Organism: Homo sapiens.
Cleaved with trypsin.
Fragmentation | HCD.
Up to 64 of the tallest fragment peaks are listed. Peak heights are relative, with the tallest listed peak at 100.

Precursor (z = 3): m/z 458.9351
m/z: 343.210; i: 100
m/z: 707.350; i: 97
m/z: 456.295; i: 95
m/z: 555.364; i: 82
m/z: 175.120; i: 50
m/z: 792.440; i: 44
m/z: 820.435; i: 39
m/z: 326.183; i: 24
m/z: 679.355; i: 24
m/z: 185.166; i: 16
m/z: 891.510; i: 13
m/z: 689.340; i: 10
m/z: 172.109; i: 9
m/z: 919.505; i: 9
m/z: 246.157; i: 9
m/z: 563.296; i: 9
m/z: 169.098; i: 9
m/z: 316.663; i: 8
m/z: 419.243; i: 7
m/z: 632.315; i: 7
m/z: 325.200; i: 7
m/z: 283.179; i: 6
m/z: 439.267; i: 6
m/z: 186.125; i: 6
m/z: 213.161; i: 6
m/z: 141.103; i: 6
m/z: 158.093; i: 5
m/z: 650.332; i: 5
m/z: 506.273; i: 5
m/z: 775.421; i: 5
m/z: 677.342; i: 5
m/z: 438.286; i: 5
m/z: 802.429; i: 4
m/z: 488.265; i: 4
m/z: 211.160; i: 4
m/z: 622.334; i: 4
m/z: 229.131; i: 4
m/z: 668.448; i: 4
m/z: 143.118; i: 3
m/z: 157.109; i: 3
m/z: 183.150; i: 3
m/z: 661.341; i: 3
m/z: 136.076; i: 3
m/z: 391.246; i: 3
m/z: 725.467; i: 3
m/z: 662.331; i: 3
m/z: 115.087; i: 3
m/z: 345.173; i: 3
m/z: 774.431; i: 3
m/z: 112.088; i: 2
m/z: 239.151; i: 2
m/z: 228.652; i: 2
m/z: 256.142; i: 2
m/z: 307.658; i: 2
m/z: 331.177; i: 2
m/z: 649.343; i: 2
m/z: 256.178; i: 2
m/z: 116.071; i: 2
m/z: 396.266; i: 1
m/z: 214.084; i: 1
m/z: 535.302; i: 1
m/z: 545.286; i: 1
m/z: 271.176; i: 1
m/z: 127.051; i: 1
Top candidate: RVYSGSGLVLPAR [99%]
Formula: C61H103N19O17
Precursor mass error: +4.0 ppm
Share of listed intensity explained: 93%
Backbone bonds with an ion: 11 of 12
Order taken from the database: R1-V2
Marked peaks:
- 175.120: y1
- 246.157: y2
- 343.210: y3
- 172.109: y3++
- 456.295: y4
- 228.652: y4++
- 555.364: y5
- 668.448: y6
- 725.467: y7
- 256.178: b2
- 419.243: b3
- 506.273: b4
- 563.296: b5
- 650.332: b6
- 707.350: b7
- 820.435: b8
- 919.505: b9
- 157.109: y1-H2O
- 158.093: y1-NH3
- 229.131: y2-NH3
- 325.200: y3-H2O
- 326.183: y3-NH3
- 438.286: y4-H2O
- 439.267: y4-NH3
- 239.151: b2-NH3
- 488.265: b4-H2O
- 545.286: b5-H2O
- 632.315: b6-H2O
- 316.663: b6-H2O++
- 689.340: b7-H2O
- 345.173: b7-H2O++
- 802.429: b8-H2O
- 391.246: a3
- 535.302: a5
- 622.334: a6
- 679.355: a7
- 792.440: a8
- 891.510: a9
- 141.103: int PA-CO
- 169.098: int PA
- 185.166: int LV-CO
- 213.161: int LV
- 112.088: R-NH3 immonium
- 136.076: Y immonium